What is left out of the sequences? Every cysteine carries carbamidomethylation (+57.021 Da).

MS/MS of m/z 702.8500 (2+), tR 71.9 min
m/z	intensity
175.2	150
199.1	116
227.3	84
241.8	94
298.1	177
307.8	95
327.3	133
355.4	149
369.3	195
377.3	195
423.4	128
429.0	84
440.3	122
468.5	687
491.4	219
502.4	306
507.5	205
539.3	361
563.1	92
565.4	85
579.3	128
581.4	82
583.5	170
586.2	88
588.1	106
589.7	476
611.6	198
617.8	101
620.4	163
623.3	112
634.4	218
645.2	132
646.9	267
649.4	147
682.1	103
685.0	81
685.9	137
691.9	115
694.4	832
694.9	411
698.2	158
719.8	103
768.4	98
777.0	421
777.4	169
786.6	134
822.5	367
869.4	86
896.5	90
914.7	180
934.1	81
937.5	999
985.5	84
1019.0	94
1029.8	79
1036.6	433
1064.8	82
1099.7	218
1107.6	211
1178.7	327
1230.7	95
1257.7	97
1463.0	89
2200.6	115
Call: ILAAVDDSENAMR - 99%
Modified residues: none | Theoretical neutral mass: 1403.6715 Da | Bonds covered: 10 of 12 | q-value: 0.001
Assigned peaks:
| m/z | ion |
|---|---|
| 937.5 | y8 |
| 468.5 | b5 |
| 589.7 | y11++ |
| 1036.6 | y9 |
| 822.5 | y7 |
| 1178.7 | y11 |
| 491.4 | y4 |
| 1099.7 | b11 |
| 1107.6 | y10 |
| 377.3 | y3 |
| 369.3 | b4 |
| 914.7 | b9 |
| 583.5 | b6 |
| 620.4 | y5 |
| 175.2 | y1 |
| 1230.7 | b12 |
| 896.5 | b9-H2O |
| 565.4 | b6-H2O |
| 227.3 | b2 |

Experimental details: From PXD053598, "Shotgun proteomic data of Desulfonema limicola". This sample is of Desulfonema limicola str. Jadebusen origin. Enzyme used for proteolysis: trypsin. Spectrometer: Bruker Daltonics amaZon series. Expect fragment mass errors of up to 0.5 m/z.